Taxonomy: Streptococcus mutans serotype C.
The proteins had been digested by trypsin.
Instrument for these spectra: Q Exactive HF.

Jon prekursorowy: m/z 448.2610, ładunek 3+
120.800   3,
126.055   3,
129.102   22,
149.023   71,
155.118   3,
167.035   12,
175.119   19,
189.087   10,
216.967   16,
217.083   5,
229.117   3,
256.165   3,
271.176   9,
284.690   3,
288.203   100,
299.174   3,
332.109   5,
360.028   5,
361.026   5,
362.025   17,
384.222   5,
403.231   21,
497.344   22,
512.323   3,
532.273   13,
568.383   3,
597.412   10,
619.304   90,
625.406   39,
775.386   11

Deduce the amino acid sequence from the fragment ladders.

The 3+ precursor at m/z 448.2610 corresponds to a neutral mass of 1341.761 Da.

Stepping through the y ions from the C-terminus, beginning from water plus a proton (19.018):
y1 175.119: +156.101 = R
y2 288.203: +113.084 = L/I
y3 403.231: +115.028 = D
y4 532.273: +129.042 = E
y5 619.304: +87.031 = S
y? 775.386: +156.082 = a gap (could be R, or G + V, in either order)
The gap from the last y ion to the whole peptide (MH+) is 567.38, which corresponds to an unresolved gap

b ions read from the N-terminal end; the starting point is a proton (1.007):
b? 497.344: +496.337 = an unresolved gap
b? 568.383: +71.039 = A
b? 625.406: +57.023 = G

From b 625.406, y 619.304 and the neutral mass: 99.07 = V

Result: {496.337}AGVSEDLR, incomplete where a mass is shown. Read L as L or I.

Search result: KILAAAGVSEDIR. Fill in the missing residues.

The gap of 496.337 is KILAA, calculated 496.337.
Its calculated mass is 1341.762 Da, and the precursor gives 1341.761.

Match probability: 0.99
Peak identities:
- y1, 175.119
- y2, 288.203
- y3, 403.231
- y4, 532.273
- y5, 619.304
- y7, 775.386
- b5, 497.344
- b6, 568.383
- b6++, 284.690
- b7, 625.406
- y2-NH3, 271.176
- a7, 597.412
- int SE-CO, 189.087
- int SE, 217.083
- int DI, 229.117
- int LAA, 256.165
- int AAGV, 299.174
- int SED, 332.109